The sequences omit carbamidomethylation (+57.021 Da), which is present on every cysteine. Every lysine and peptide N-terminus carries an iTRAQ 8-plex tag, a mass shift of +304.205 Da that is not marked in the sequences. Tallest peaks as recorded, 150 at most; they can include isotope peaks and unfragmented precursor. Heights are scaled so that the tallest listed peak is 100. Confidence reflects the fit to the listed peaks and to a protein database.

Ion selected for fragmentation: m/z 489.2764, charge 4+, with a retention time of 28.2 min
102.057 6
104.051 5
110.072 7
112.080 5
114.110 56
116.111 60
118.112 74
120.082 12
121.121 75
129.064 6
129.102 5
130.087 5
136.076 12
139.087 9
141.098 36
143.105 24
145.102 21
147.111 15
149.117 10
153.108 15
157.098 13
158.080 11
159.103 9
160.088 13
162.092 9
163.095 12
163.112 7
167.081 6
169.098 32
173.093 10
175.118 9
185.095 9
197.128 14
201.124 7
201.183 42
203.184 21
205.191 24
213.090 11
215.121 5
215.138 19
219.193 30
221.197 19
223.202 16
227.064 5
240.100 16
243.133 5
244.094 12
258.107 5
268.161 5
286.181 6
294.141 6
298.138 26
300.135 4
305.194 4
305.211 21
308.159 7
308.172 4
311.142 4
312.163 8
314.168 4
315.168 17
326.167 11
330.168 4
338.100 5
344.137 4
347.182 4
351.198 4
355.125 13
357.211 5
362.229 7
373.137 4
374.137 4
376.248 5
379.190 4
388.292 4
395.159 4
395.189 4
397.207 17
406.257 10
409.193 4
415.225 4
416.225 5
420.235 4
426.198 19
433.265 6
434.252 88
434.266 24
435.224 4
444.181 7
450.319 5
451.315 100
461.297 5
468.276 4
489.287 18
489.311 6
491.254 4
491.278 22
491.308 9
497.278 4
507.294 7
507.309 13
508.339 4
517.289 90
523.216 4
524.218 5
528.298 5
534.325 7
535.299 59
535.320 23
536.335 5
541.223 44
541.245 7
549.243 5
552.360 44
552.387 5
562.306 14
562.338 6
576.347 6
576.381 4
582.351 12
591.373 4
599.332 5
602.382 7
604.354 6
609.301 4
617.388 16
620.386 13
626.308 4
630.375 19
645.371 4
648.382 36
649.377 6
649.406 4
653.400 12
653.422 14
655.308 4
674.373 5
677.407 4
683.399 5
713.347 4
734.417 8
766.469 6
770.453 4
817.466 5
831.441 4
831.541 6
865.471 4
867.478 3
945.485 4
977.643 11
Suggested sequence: ETLPAEQDLTTK
Probability: 99%
Lower-ranked matches: n/a
Modified residues: only the fixed ones | Calculated mass: 1953.0880 Da | Mass error: -5.9 ppm | Intensity explained: 42% | Backbone bonds with an ion: 5 of 11 | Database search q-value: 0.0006 | Species: Felis catus | Neutral mass: 1953.076 Da
Annotated peaks: 114.11 -> reporter ion, 116.11 -> reporter ion, 118.11 -> reporter ion, 121.12 -> reporter ion, 298.14 -> internal-PAE, 305.21 -> tag ion, 406.26 -> a1+, 426.20 -> internal-PAEQ, 434.25 -> b1+, 451.32 -> y1+, 507.31 -> a2+, 517.29 -> b2-H2O+, 535.30 -> b2+, 541.22 -> internal-PAEQD, 552.36 -> y2+, 620.39 -> a3+, 630.38 -> b3-H2O+, 648.38 -> b3+

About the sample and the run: Source organism: Felis catus. The sample: time: 7 days post-infection. The sample was digested using trypsin. Measurements were performed with TripleTOF 5600 as the instrument.